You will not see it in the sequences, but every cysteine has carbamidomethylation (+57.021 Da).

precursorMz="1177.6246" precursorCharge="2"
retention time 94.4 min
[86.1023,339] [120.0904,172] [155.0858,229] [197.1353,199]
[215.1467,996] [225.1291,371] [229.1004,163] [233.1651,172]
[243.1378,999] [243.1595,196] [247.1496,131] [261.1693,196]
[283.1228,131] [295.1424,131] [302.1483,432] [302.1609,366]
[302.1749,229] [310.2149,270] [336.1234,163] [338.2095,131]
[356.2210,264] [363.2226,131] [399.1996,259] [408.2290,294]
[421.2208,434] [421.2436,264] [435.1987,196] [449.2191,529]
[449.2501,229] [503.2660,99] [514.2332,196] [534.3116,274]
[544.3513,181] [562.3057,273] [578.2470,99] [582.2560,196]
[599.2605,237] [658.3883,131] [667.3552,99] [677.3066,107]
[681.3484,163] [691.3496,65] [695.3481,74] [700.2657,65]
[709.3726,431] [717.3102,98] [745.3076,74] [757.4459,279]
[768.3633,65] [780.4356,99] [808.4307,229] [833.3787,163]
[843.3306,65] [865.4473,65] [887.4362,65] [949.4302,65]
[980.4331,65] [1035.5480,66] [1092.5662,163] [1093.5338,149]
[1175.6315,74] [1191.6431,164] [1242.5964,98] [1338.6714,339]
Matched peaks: y5 (544.3513); y6 (658.3883); y7 (757.4459); y9 (1035.5480); y10 (1092.5662); y11 (1191.6431); y12 (1338.6714); b2 (243.1378); b3 (356.2210); b2-H2O (225.1291); b3-H2O (338.2095); b5-H2O (534.3116); a2 (215.1467); internal-PGF (302.1483); internal-IVP (310.2149); internal-GYD (336.1234); internal-VNNA (399.1996); internal-FFI (408.2290); internal-PGFF (449.2191); internal-PGFFI (562.3057); internal-PGFFIF (709.3726)
Best match: ELIVPGFFIFVGYDVNNAVLK (90%)
Modifications: none; Molecular formula: C115H172N24O29; Mass error: -15.9 ppm; Share of listed intensity explained: 51%; Bond coverage: 9 of 20; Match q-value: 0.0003; Protein: Thioredoxin reductase (trxB, A0AAE7ANH4); Observed mass: 2353.235 Da

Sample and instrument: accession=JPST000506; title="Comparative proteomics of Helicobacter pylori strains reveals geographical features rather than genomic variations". Experimental condition: organism: Helicobacter pylori. Digestion: trypsin.